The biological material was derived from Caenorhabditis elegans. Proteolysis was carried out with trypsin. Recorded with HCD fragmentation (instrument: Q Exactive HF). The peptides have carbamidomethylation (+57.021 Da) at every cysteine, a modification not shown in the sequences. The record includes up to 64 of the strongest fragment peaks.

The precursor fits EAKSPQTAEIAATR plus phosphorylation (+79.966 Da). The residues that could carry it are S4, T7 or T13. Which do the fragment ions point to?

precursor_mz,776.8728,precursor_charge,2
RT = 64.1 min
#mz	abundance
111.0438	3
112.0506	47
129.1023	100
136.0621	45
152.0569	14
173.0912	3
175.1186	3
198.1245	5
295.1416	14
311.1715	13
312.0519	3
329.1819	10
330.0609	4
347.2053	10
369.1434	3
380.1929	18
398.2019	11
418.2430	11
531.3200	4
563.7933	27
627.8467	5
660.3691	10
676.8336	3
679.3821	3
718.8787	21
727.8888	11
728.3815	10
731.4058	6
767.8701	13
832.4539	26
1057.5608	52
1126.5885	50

The site of modification is S4; the peptide is EAKS[Phospho]PQTAEIAATR. S4 fits y8 at 832.4539 and y10 at 1057.5608; the alternative, T7, fails to. A fit to y4 at 418.2430, y8 at 832.4539 and y10 at 1057.5608 is obtained with S4 and not with T13.

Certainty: 99%
Fragment matches: {"a2": 173.0912, "y1": 175.1186, "b3-H2O": 311.1715, "b3": 329.1819, "y3": 347.2053, "b4-H3PO4": 398.2019, "y4": 418.2430, "y5": 531.3200, "y11-H3PO4++": 563.7933, "y12-H3PO4++": 627.8467, "y6": 660.3691, "y12++": 676.8336, "parent-H3PO4++": 727.8888, "y7": 731.4058, "parent-H2O++": 767.8701, "y8": 832.4539, "y10": 1057.5608, "y11-H3PO4": 1126.5885}